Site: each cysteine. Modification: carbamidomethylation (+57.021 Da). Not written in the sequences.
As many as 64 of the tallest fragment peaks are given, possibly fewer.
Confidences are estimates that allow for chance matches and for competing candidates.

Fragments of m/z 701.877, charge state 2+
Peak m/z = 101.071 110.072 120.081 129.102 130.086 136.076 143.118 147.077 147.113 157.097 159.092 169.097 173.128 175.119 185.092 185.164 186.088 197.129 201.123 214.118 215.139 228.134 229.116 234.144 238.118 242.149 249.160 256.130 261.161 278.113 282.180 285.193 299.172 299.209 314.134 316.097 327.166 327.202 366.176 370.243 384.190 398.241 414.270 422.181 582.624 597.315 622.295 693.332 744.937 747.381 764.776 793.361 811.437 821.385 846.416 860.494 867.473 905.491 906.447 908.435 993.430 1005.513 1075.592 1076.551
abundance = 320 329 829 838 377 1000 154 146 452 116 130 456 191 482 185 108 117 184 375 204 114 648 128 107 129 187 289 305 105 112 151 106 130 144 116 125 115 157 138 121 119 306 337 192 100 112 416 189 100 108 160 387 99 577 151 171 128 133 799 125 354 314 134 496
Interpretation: GGLVAVLCSNGSIR
Confidence: strong
Elemental formula: C58H103N19O19S | Theoretical neutral mass: 1401.7398 Da | Cleavages seen: 6 of 13 | Protein: WD repeat-containing protein 89 (Wdr89, Q9D0R9) | Residues: 40-53 | Taxon: Mus musculus | Residues whose order the peaks leave open: G1-L3, C8-I13
Fragment matches: 906.447 -> y8; 228.134 -> b3; 1076.551 -> y10; 175.119 -> y1; 793.361 -> y7; 1005.513 -> y9; 398.241 -> b5; 327.202 -> b4; 299.209 -> a4; 370.243 -> a5

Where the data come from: The sample was obtained from Mus musculus. Conditions of this sample: strain: E14 embryonic stem cells; material: nuclear extract; genotype: endogenous N-terminal FLAG-HA-tagged Kat6b; treatment: FLAG affinity purification, bait KAT6B; extract: anti-FLAG pull-down eluate, in-gel trypsin digest. Enzyme: trypsin. Instrument: Orbitrap Fusion Lumos; fragmentation: HCD.